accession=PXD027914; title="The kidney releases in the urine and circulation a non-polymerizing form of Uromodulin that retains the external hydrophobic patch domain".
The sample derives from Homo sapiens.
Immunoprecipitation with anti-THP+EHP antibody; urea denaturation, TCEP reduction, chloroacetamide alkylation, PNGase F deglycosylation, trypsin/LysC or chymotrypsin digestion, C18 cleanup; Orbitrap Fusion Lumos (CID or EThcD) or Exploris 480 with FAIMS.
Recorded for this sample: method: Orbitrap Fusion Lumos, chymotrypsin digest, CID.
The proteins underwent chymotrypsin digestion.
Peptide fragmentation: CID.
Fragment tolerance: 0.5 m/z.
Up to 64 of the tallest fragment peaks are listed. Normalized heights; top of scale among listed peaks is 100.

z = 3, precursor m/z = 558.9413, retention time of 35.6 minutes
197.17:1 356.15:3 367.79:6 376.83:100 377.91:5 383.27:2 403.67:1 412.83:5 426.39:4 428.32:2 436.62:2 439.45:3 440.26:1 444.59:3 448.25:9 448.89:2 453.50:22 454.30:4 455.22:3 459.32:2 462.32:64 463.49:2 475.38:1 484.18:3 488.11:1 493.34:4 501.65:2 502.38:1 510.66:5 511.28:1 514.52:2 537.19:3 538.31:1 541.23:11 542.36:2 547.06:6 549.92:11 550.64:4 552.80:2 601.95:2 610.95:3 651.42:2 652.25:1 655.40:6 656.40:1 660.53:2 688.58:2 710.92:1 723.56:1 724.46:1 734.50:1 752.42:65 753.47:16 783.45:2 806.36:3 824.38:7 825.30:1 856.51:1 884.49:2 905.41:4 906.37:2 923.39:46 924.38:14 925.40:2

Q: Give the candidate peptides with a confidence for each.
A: EAHDAQGDVPVTVTVH (prob. 99%)

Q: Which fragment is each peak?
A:
356.15 → y3
376.83 → y7(2+)
412.83 → b8(2+)
426.39 → y8(2+)
453.50 → b9-H2O(2+) or b9-NH3(2+)
462.32 → b9(2+)
610.95 → b12(2+)
655.40 → y6
656.40 → y6+i
752.42 → y7
753.47 → y7+i
806.36 → b8-H2O
824.38 → b8
825.30 → b8+i
905.41 → b9-H2O
923.39 → b9
924.38 → b9+i

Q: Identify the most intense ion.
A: Peak at m/z 376.83, assigned y7(2+): the last 7 residues (PVTVTVH), charge 2+.

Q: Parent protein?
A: Complement C3 (C3, P01024), residues 45 to 60.